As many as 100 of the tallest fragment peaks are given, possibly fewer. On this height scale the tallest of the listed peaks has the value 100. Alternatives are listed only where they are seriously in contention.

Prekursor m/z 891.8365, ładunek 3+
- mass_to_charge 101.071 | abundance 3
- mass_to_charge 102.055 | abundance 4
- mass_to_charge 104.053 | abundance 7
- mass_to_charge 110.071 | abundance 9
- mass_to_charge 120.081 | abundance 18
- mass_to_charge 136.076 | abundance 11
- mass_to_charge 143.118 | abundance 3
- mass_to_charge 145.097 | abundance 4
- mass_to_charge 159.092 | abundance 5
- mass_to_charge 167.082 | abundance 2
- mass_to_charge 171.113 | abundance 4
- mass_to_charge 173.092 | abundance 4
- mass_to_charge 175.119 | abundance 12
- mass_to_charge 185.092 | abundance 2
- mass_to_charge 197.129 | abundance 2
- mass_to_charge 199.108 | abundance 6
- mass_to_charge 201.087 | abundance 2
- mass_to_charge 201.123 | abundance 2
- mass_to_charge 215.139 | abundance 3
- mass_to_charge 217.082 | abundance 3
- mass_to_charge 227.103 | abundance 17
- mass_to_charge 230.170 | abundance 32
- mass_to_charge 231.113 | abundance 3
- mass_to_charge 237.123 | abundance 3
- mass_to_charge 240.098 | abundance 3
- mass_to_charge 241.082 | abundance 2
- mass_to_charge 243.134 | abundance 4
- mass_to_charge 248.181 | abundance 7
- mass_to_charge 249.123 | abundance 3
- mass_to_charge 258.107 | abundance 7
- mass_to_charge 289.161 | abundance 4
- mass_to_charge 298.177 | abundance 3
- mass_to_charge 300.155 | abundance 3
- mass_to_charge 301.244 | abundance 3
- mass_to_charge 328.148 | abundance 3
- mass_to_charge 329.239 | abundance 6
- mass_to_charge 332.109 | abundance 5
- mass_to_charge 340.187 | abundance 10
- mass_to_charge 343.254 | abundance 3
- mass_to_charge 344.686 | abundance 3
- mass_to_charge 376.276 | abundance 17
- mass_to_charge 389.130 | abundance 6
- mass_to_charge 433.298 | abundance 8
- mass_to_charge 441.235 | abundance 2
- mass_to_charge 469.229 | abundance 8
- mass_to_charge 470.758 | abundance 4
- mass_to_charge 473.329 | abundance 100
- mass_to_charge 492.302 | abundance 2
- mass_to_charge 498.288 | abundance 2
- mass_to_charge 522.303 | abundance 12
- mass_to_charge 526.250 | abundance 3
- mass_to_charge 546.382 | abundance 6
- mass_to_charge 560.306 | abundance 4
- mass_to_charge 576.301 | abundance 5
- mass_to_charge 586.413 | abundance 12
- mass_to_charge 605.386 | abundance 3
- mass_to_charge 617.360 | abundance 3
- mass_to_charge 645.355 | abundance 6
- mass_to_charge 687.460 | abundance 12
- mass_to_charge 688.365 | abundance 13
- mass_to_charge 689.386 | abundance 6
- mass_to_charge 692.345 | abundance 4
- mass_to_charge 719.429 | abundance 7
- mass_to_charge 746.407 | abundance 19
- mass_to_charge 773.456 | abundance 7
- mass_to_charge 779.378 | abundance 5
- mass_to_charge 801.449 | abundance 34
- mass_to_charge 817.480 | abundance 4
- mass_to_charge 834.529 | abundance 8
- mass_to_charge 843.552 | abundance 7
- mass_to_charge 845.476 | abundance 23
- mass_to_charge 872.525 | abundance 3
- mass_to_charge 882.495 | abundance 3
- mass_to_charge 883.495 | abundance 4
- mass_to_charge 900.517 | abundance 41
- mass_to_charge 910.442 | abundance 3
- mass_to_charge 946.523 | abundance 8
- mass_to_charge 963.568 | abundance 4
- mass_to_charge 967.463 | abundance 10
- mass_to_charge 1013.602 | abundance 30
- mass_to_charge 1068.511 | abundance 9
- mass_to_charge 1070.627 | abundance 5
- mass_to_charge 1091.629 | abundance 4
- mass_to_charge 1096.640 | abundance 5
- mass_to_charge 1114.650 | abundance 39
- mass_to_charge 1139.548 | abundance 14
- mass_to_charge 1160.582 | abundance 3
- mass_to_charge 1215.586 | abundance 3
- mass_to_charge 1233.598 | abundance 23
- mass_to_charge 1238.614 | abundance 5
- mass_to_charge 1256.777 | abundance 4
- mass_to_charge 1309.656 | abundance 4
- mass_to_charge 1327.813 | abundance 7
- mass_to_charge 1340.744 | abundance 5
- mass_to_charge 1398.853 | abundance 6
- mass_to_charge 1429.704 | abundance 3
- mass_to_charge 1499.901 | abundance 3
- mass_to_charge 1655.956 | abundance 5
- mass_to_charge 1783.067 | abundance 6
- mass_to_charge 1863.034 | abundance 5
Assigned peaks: immonium Q (101.071), immonium E (102.055), immonium F (120.081), int(TP-CO) (171.113), int(AE-CO) (173.092), int(LT-H2O) (197.129), int(TP) (199.108), int(AE) (201.087), int(LT) (215.139), int(PE) (227.103), cleaved tag (230.170), int(FT-H2O) (231.113), int(EGA-H2O) (240.098), int(EL) (243.134), int(FT) (249.123), int(EGA) (258.107), int(LEG) (300.155), int(TPE) (328.148), int(PEL) (340.187), b1 (343.254), y1 (376.276), int(LTPE) (441.235), int(PELE) (469.229), y2 (473.329), int(PELEG) (526.250), b3 (560.306), y3 (586.413), y4 (687.460), b4 (688.365), a5 (773.456), b5 (801.449), y5 (834.529), a6 (872.525), b6-NH3 (883.495), b6 (900.517), y6 (963.568), b7 (1013.602), y8 (1091.629), b8-H2O (1096.640), b8 (1114.650), b10 (1340.744)
Possible peptides:
1. (tmt)-LGC(cam)QIVLTPELEGAEFTLPK(tmt) [firm]
Precursor mass error: +0.4 ppm | Explained intensity: 58% | Bonds covered: 15 of 19 | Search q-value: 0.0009 | From protein: Ferredoxin-2, mitochondrial (FDX2, Q6P4F2) | Position in protein: 149-168

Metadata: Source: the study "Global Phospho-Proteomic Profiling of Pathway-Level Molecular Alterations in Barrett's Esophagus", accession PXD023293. Taxonomy: Homo sapiens. Sample conditions: material: esophageal biopsy; multiplexed: Barrett's esophagus, paired adjacent normal and non-Barrett's control biopsies. Proteins were subjected to digestion with trypsin. The mass spectrometer was Q Exactive HF-X. Fragment peaks have been charge-reduced to 1+ wherever their charge could be determined.